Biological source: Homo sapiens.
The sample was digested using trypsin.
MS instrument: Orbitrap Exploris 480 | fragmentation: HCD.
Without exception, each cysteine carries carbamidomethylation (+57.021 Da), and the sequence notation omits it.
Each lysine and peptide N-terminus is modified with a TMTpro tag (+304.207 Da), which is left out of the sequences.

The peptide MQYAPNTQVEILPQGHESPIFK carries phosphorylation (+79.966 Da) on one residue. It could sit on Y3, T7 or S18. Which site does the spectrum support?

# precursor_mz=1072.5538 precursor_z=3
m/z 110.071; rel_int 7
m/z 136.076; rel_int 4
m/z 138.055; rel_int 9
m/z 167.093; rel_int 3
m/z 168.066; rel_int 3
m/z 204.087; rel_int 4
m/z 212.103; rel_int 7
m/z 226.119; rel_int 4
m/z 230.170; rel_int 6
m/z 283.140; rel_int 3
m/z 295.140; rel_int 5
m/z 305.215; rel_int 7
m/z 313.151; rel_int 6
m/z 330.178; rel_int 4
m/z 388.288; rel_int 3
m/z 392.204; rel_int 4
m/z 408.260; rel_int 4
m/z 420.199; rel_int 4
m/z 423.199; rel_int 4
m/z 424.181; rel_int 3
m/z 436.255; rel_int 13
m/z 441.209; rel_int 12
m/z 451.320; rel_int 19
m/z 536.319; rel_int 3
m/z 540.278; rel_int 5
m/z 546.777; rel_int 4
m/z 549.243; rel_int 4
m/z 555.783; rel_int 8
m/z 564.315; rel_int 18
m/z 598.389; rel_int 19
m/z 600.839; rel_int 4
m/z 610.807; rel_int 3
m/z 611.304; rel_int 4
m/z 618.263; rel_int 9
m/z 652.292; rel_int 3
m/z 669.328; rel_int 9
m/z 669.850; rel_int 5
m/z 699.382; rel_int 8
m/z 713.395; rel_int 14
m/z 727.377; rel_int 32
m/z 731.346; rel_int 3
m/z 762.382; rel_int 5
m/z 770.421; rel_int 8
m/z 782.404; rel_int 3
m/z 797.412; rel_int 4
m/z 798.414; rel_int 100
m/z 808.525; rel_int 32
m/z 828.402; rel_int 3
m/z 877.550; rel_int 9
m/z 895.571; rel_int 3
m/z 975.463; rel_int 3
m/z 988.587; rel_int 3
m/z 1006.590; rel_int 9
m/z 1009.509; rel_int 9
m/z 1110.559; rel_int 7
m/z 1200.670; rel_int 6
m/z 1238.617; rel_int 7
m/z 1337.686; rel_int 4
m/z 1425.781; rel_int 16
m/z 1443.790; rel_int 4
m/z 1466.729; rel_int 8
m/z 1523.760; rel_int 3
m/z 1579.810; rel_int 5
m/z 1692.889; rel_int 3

Ion(s) b7 at 1110.559, b8 at 1238.617 and b10 at 1466.729: match for S18, no match for T7. Fits S18, not Y3: b3 at 727.377, b4 at 798.414 and b6 at 1009.509. Position of the modification: S18. Written out: MQYAPNTQVEILPQGHES(+79.97)PIFK.

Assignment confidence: 0.99
Peak identities: 798.414 -> b4; 808.525 -> y4; 727.377 -> b3; 598.389 -> y2; 451.320 -> y1; 564.315 -> b2; 1425.781 -> y10-H3PO4; 713.395 -> y10-H3PO4(2+); 436.255 -> b1; 441.209 -> internal PNTQ; 1006.590 -> y6-H3PO4; 1009.509 -> b6; 877.550 -> y5-H3PO4; 770.421 -> a4; 699.382 -> a3; 1466.729 -> b10; 110.071 -> immonium H; 212.103 -> internal PN; 305.215 -> whole tag; 1238.617 -> b8; 1110.559 -> b7; 313.151 -> internal PNT; 1200.670 -> y8-H3PO4; 295.140 -> internal PNT-H2O; 762.382 -> y10(2+); 540.278 -> internal PNTQV; 1579.810 -> b11; 420.199 -> internal PQGH; 549.243 -> internal PQGHE; 1337.686 -> b9; 408.260 -> a1; 600.839 -> y8-H3PO4(2+); 226.119 -> internal PQ; 136.076 -> immonium Y; 1692.889 -> b12; 283.140 -> internal APN; 536.319 -> a2; 1523.760 -> y10